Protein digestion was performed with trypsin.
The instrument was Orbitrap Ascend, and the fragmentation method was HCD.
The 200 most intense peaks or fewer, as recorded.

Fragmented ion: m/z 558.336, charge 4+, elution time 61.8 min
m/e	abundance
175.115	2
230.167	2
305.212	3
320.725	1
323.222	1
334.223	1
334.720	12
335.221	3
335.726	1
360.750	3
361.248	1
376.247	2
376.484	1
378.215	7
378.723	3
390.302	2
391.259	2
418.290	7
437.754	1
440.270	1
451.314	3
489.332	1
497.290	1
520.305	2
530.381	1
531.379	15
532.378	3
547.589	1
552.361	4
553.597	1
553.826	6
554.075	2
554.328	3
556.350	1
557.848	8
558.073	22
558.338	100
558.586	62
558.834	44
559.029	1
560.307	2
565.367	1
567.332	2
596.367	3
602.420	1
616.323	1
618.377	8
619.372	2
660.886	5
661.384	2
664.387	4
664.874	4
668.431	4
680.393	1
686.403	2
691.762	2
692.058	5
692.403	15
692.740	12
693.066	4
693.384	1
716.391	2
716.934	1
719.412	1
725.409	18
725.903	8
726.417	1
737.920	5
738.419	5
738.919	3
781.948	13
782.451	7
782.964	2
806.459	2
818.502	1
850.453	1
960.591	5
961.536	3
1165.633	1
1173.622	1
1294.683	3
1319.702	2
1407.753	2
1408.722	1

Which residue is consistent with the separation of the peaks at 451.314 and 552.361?
A gap of 101.047 fits threonine (T), residue mass 101.048.

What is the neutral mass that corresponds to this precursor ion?
Taking the proton mass 1.00728 off the m/z and then multiplying by 4 gives 2229.315 Da.

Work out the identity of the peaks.
451.314 -> y1 +K[TMTpro], 552.361 -> y2 +T, 596.367 -> y7^2, 660.886 -> y8^2 +E, 725.409 -> y9^2 +E, 781.948 -> y10^2 +I, 567.332 -> y11^3 +H, 418.290 -> b1 +[TMTpro]-L, 531.379 -> b2 +L, 668.431 -> b3 +H, 334.720 -> b3^2, 391.259 -> b4^2 +I, 520.305 -> b6^2 +EE, 719.412 -> b9^2 +LRE, 716.391 -> y9-H2O^2, 390.302 -> a1, 553.826 -> parent-H2O^4, 554.075 -> parent-NH3^4, 558.338 -> parent^4, 305.212 -> intact tag, 335.221 -> b3^2 isotope, 335.726 -> b3^2 2nd isotope, 532.378 -> b2 isotope, 554.328 -> parent-NH3^4 isotope, 558.586 -> parent^4 isotope, 558.834 -> parent^4 2nd isotope, 661.384 -> y8^2 isotope, 782.451 -> y10^2 isotope

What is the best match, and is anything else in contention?
[TMTpro]-LLHIEELRELQTK[TMTpro]
Match probability: 0.99
Alternative assignments: none in contention